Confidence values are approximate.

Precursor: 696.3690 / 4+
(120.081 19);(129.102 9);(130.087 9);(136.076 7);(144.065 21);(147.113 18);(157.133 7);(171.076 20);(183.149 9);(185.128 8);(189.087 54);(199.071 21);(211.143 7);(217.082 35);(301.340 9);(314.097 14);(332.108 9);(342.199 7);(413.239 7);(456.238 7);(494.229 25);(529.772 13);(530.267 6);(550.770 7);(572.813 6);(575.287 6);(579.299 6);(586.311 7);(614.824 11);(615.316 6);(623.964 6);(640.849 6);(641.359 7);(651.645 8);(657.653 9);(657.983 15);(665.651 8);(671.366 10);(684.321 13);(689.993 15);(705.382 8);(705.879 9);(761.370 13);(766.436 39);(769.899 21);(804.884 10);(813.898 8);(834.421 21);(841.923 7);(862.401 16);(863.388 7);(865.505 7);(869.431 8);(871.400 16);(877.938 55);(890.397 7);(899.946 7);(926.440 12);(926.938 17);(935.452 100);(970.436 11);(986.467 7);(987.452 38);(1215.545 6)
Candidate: LPLTRSQNNFVAILDLPEGEHQYK - fairly confident
Formula: C125H196N34O38
Monoisotopic mass: 2781.4450 Da
Error: +0.7 ppm
Intensity explained: 22%
Bond coverage: 9 of 23
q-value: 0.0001
Protein: 5'-AMP-activated protein kinase subunit beta-1 (Prkab1, Q9R078)
Neutral mass: 2781.447 Da
Order not fixed by the main ion series: L1-P2, L3-F10, V11-A12, E18-E20, H21-Y23
Ion assignments:
  147.113 y1 +K
  575.287 y4 +HQY
  890.397 y7 +EGE
  987.452 y8 +P
  494.229 y8 2+
  550.770 y9 2+ +L
  1215.545 y10 +D
  211.143 b2 +LP
  586.311 b10 2+
  671.366 b12 2+ +VA
  129.102 y1-H2O
  130.087 y1-NH3
  970.436 y8-NH3
  183.149 a2
  342.199 internal ILD
  413.239 internal AILD
  120.081 Imm-F
  136.076 Imm-Y

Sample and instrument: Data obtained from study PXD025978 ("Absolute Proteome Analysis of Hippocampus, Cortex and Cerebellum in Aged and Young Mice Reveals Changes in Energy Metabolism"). Biological source: Mus musculus. Conditions of this sample: strain: C57BL/10J; extract: SDS lysate, MED FASP LysC and trypsin digest. Peptides were produced with trypsin as the protease. These are HCD spectra acquired on Q Exactive HF.